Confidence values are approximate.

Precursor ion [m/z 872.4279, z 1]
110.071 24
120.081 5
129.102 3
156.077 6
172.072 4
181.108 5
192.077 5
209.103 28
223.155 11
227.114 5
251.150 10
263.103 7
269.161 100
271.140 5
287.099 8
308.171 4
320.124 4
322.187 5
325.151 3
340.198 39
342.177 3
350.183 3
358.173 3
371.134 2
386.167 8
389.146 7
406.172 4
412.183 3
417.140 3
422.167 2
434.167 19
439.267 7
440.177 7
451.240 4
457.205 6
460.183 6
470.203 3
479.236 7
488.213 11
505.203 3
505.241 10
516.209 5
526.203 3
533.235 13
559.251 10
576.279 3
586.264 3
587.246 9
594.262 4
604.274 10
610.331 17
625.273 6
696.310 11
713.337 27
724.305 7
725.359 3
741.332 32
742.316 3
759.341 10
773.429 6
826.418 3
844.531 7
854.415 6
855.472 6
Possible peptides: {"FDGNVAHI": 0.99}
PTMs: none; Elemental formula: C39H57N11O12; Calculated monoisotopic mass: 871.4188 Da; Precursor error: +2.1 ppm; Explained intensity: 72%; Backbone bonds with an ion: 7 of 7; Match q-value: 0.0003; From protein: Utrophin (UTRN, P46939); Protein positions: 1657-1664; Organism: Homo sapiens; Measured neutral mass: 871.421 Da
Peak identities: imm(H) at 110.071 | imm(F) at 120.081 | internal-GN at 172.072 | internal-AH-CO at 181.108 | internal-AH at 209.103 | y2-H2O at 251.150 | b2 at 263.103 | y2 at 269.161 | internal-GNV at 271.140 | internal-DGN at 287.099 | internal-VAH at 308.171 | b3 at 320.124 | y3-H2O at 322.187 | y3 at 340.198 | internal-GNVA at 342.177 | internal-DGNV at 386.167 | a4 at 406.172 | b4-NH3 at 417.140 | b4 at 434.167 | y4 at 439.267 | a5 at 505.241 | b5-NH3 at 516.209 | b5 at 533.235 | a6 at 576.279 | b6-H2O at 586.264 | b6-NH3 at 587.246 | b6 at 604.274 | y6 at 610.331 | a7 at 713.337 | b7-NH3 at 724.305 | y7 at 725.359 | b7 at 741.332 | prec-H2O at 854.415

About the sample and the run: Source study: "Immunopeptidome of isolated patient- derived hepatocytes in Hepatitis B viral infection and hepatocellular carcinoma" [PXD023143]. Derived from Homo sapiens. The sample: extract: HLA-I bound peptides (immunoprecipitation). Keep in mind that nobody digested this sample with a protease before measuring it. Setup: Orbitrap Fusion Lumos, HCD.